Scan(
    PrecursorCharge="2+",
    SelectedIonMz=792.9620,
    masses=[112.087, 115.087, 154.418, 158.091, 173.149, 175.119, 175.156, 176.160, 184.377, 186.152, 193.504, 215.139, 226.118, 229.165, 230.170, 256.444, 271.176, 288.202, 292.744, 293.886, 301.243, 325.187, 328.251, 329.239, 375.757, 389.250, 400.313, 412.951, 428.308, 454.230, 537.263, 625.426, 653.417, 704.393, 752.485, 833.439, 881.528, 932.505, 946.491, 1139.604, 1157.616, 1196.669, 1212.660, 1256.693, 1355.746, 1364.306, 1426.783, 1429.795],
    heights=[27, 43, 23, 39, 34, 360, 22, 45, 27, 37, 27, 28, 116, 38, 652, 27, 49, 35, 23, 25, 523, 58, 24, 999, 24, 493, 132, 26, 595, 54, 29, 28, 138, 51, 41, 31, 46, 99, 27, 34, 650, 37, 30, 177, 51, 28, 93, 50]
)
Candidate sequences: {"[+229.1629]-VVPQVETVDTLR": "99%"}
PTMs: a TMT 6/10/11-plex tag on the N-terminus; Molecular formula: C67[13C]4H122N17[15N]O22; Protein: Mitogen-activated protein kinase kinase kinase 4 (MAP3K4, Q9Y6R4); Position in protein: 927-938; Species: Homo sapiens; Precursor neutral mass: 1583.909 Da; Residues the ladder does not order: P3-Q4, T7-D9
Peak annotations: 175.119 = y1+ | 288.202 = y2+ | 389.250 = y3+ | 704.393 = y6+ | 833.439 = y7+ | 932.505 = y8+ | 1157.616 = y10+ | 1256.693 = y11+ | 329.239 = b1+ | 428.308 = b2+ | 653.417 = b4+ | 752.485 = b5+ | 881.528 = b6+ | 1196.669 = b9+ | 158.091 = y1-NH3+ | 271.176 = y2-NH3+ | 1139.604 = y10-H2O+ | 301.243 = a1+ | 400.313 = a2+ | 625.426 = a4+ | 215.139 = TL internal | 226.118 = PQ internal | 325.187 = VPQ internal | 454.230 = PQVE internal | 112.087 = R-NH3 immonium | 230.170 = tag ion

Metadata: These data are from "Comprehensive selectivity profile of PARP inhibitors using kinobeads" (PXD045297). Source organism: Homo sapiens. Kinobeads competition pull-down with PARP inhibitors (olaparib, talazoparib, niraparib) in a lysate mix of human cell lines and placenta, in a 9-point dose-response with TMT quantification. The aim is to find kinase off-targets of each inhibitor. Lysate mix (HEK293, K-562, placenta, HepG2) incubated with kinobeads and inhibitor dose series (30 uM start, 5-fold dilution); TMT labelled, no offline fractionation, Orbitrap LC-MS/MS. Digestion enzyme: trypsin.